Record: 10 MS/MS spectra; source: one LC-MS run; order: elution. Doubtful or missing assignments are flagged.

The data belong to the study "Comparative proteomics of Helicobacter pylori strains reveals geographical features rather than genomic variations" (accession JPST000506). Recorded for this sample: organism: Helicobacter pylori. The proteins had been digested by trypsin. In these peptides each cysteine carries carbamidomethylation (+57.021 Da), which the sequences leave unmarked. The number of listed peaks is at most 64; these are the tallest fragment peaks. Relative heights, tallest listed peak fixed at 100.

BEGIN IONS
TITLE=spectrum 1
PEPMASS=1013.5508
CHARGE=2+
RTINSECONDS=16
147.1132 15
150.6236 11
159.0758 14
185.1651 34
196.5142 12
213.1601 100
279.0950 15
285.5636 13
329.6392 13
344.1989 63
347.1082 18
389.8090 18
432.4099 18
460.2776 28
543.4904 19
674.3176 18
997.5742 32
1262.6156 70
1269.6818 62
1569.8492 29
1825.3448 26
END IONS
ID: IVMLSGGVASNPQLAQALEK (highly likely)
Mass error: -2.9 ppm
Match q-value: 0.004
Stretches of unproven order: I1-V2, L4-V8, A9-N11, P12-Q16, A17-E19
Fragment annotation: 147.1132: y1 +K, 460.2776: y4 +ALE, 997.5742: y9, 1269.6818: y12 +ASN, 213.1601: b2 +IV, 344.1989: b3 +M, 185.1651: a2, 159.0758: int AS

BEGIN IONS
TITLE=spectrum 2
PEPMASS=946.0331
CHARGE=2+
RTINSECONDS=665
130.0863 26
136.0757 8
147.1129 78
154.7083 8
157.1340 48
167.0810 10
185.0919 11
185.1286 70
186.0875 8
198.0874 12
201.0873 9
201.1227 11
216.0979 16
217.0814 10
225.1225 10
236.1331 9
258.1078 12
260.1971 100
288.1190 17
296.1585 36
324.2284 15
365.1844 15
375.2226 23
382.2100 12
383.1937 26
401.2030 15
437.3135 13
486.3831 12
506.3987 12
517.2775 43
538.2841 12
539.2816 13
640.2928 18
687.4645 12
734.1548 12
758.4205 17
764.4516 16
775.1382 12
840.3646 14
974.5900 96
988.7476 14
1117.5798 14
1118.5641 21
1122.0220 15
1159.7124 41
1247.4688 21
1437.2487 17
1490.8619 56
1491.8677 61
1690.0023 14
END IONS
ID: LAESPSFGKPILLYDIK (almost certain)
Mass error: +0.7 ppm
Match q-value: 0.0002
Stretches of unproven order: L1-A2, E3-S4, P5-F7, G8-K9, P10-I11
Fragment annotation: 147.1129: y1 +K, 260.1971: y2 +I, 375.2226: y3 +D, 538.2841: y4 +Y, 764.4516: y6 +LL, 974.5900: y8 +PI, 1159.7124: y10 +GK, 1490.8619: y13 +PSF, 185.1286: b2 +LA, 401.2030: b4 +ES, 130.0863: y1-NH3, 296.1585: b3-H2O, 383.1937: b4-H2O, 157.1340: a2, 167.0810: int SP-H2O, 185.0919: int SP, 201.0873: int AE, 217.0814: int ES, 288.1190: int AES, 324.2284: int PIL, 437.3135: int PILL, 517.2775: int PSFGK, 136.0757: immonium Y, 1491.8677: y13 isotope

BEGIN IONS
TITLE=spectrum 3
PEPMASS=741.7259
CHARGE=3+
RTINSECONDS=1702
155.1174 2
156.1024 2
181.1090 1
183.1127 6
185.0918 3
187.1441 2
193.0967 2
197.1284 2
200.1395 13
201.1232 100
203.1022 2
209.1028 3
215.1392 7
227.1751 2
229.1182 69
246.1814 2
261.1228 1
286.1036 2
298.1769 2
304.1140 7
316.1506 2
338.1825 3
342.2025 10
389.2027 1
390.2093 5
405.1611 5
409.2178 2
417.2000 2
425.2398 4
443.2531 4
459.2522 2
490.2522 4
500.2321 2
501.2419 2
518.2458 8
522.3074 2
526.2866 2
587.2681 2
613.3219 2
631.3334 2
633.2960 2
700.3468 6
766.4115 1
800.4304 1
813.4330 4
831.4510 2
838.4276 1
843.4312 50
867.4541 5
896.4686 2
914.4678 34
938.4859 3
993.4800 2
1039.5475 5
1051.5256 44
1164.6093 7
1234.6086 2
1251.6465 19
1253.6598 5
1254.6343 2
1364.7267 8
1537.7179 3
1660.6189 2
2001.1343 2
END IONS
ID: DLLTTSDIISIHAPLNENTR (almost certain)
Mass error: +0.7 ppm
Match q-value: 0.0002
Protein's organism: Helicobacter pylori
Stretches of unproven order: D1-L2, T5-S6, D7-I8, P14-L15, N16-E17, N18-R20
Fragment annotation: 390.2093: y3 +NTR, 633.2960: y5 +NE, 843.4312: y7 +PL, 914.4678: y8 +A, 1051.5256: y9 +H, 1164.6093: y10 +I, 1251.6465: y11 +S, 1364.7267: y12 +I, 229.1182: b2 +DL, 342.2025: b3 +L, 443.2531: b4 +T, 631.3334: b6 +TS, 501.2419: y4-H2O, 1234.6086: y11-NH3, 425.2398: b4-H2O, 613.3219: b6-H2O, 201.1232: a2, 181.1090: int HA-CO, 185.0918: int TT-H2O, 187.1441: int LT-CO, 197.1284: int LT-H2O, 203.1022: int TT, 209.1028: int HA, 215.1392: int LT, 227.1751: int LL, 286.1036: int TSD-H2O, 304.1140: int TSD, 316.1506: int SDI, 338.1825: int SIH, 405.1611: int TTSD, 409.2178: int SIHA, 417.2000: int TSDI

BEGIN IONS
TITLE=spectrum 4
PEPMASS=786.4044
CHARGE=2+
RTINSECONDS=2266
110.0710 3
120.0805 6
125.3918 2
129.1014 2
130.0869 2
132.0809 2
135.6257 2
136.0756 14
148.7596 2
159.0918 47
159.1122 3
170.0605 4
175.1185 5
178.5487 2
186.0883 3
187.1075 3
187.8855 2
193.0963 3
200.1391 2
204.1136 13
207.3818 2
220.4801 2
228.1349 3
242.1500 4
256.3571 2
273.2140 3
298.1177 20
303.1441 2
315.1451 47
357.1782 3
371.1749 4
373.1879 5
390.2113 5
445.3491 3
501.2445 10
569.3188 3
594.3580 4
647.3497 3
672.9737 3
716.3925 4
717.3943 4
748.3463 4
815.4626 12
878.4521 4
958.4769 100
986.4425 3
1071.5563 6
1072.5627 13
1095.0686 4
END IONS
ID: SVWQIPICIGNER (almost certain)
Mass error: +1.0 ppm
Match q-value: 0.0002
Stretches of unproven order: S1-V2, P6-I7, C8-E12
Fragment annotation: 175.1185: y1 +R, 748.3463: y6, 958.4769: y8 +PI, 1071.5563: y9 +I, 187.1075: b2 +SV, 373.1879: b3 +W, 501.2445: b4 +Q, 159.1122: a2, 242.1500: int QI, 315.1451: int WQ, 371.1749: int PIC, 159.0918: immonium W

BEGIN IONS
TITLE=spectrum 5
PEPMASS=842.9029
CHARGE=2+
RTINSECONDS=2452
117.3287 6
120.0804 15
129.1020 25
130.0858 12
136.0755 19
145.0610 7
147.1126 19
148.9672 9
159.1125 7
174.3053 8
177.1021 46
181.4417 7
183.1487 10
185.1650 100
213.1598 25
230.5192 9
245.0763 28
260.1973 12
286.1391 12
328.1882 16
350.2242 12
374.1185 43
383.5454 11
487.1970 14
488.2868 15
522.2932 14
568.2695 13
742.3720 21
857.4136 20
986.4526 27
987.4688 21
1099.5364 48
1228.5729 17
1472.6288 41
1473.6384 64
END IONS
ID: VLDEELEDGYDFLK (almost certain)
Mass error: +2.0 ppm
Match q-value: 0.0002
Protein's organism: Helicobacter pylori
Stretches of unproven order: V1-L2, G9-Y10, D11-F12
Fragment annotation: 147.1126: y1 +K, 260.1973: y2 +L, 522.2932: y4 +DF, 742.3720: y6 +GY, 857.4136: y7 +D, 986.4526: y8 +E, 1099.5364: y9 +L, 1228.5729: y10 +E, 1472.6288: y12 +DE, 213.1598: b2 +VL, 328.1882: b3 +D, 129.1020: y1-H2O, 130.0858: y1-NH3, 568.2695: b5-H2O, 185.1650: a2, 245.0763: int DE, 374.1185: int DEE, 487.1970: int LDEE, 120.0804: immonium F, 136.0755: immonium Y, 987.4688: y8 isotope, 1473.6384: y12 isotope

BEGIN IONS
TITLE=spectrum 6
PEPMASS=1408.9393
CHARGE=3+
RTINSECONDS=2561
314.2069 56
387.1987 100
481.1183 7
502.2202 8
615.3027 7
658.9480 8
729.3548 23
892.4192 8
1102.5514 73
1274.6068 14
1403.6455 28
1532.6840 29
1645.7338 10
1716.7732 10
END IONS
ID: SLLVNDECIACDACREECPSEAIEEGDPIYNIDPDR (highly likely)
Mass error: -1.6 ppm
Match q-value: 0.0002
Stretches of unproven order: S1-L3, V4-E21, G26-D27, P28-I29, P34-R36
Fragment annotation: 387.1987: y3 +PDR, 502.2202: y4 +D, 615.3027: y5 +I, 729.3548: y6 +N, 892.4192: y7 +Y, 1102.5514: y9 +PI, 1274.6068: y11 +GD, 1403.6455: y12 +E, 1532.6840: y13 +E, 1645.7338: y14 +I, 1716.7732: y15 +A, 314.2069: b3 +SLL

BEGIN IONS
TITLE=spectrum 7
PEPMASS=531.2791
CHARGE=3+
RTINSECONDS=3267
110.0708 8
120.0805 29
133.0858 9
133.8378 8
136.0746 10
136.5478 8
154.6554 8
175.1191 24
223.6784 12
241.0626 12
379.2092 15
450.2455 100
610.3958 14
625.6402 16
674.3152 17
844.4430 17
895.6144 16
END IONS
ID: DPTNFVLGANIAGFR (highly likely)
Mass error: +0.0 ppm
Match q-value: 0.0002
Protein's organism: Helicobacter pylori
Stretches of unproven order: D1-V6, L7-I11, G13-F14
Fragment annotation: 175.1191: y1 +R, 379.2092: y3 +GF, 450.2455: y4 +A, 674.3152: b6, 120.0805: immonium F

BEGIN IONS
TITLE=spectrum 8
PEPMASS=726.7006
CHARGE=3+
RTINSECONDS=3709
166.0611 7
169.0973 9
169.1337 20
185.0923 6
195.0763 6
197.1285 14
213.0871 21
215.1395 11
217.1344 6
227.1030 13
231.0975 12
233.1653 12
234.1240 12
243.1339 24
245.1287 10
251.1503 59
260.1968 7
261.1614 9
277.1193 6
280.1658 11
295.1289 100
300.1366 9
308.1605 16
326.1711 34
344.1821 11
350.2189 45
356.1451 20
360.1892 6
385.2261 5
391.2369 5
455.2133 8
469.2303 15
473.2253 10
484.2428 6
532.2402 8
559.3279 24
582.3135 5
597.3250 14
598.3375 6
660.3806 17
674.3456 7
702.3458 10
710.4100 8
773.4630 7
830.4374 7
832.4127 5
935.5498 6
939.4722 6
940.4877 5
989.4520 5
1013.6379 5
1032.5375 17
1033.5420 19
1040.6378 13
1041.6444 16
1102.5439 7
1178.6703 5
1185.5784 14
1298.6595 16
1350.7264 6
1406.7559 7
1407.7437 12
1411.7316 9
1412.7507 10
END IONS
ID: ETLEPVYGDGIKPEEIIFE (highly likely)
Mass error: +0.9 ppm
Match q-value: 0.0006
Stretches of unproven order: E1-T2, P5-Y7, G8-I17, F18-E19
Fragment annotation: 295.1289: y2 +FE, 231.0975: b2 +ET, 344.1821: b3 +L, 473.2253: b4 +E, 832.4127: b7 +PVY, 277.1193: y2-H2O, 213.0871: b2-H2O, 326.1711: b3-H2O, 455.2133: b4-H2O, 356.1451: int PEE, 360.1892: int PVY, 469.2303: int PEEI, 484.2428: int KPEE, 532.2402: int PVYGD, 582.3135: int PEEII

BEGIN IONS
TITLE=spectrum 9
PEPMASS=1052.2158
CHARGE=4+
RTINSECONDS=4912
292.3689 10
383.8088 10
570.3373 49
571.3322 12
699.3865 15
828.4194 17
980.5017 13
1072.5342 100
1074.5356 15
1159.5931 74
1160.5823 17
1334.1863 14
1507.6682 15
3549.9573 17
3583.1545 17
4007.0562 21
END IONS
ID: FNSHTSWPIGAGHGCIGCSEPNFWDTMSPFEEPLANR (about even)
Fragment annotation: 570.3373: y5, 699.3865: y6 +E, 828.4194: y7 +E, 1072.5342: y9 +PF, 1159.5931: y10 +S, 571.3322: y5 isotope, 1160.5823: y10 isotope

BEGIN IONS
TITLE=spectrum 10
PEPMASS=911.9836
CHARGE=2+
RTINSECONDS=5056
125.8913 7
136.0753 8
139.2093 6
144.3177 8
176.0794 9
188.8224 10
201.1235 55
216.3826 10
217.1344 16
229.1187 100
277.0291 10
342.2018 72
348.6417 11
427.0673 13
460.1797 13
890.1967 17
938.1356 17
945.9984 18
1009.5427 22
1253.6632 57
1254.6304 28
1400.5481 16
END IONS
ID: DIILDPFFGTGTTGAVAK (about even)
Fragment annotation: 1009.5427: y11, 1253.6632: y13 +PF, 229.1187: b2 +DI, 342.2018: b3 +I, 201.1235: a2